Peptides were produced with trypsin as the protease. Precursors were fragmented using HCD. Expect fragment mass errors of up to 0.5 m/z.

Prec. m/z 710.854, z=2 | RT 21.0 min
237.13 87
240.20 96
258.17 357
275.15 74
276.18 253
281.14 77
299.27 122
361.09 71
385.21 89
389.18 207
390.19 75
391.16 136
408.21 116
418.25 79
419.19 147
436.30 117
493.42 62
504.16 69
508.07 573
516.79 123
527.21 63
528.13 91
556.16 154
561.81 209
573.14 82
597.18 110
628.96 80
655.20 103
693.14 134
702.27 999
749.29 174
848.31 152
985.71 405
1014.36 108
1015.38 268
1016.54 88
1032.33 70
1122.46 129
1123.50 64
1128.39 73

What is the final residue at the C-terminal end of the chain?
Lysine [K].

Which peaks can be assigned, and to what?
276.18 (y2 +EK), 389.18 (y3 +I), 504.16 (y4 +D), 749.29 (y6 +NM), 848.31 (y7 +V), 985.71 (y8 +H), 493.42 (y8++), 1122.46 (y9 +H), 561.81 (y9++), 299.27 (b3 +QAV), 436.30 (b4 +H), 573.14 (b5 +H), 1032.33 (b9), 516.79 (b9++), 258.17 (y2-H2O), 281.14 (b3-H2O), 418.25 (b4-H2O), 419.19 (b4-NH3), 556.16 (b5-NH3), 655.20 (b6-NH3), 1014.36 (b9-H2O), 1015.38 (b9-NH3), 1128.39 (b10-NH3), 408.21 (a4), 702.27 (precursor-H2O++), 390.19 (y3 isotope), 1016.54 (b9-NH3 isotope), 1123.50 (y9 isotope)

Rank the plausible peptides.
QAVHHVNMDIEK [very strong, 99%]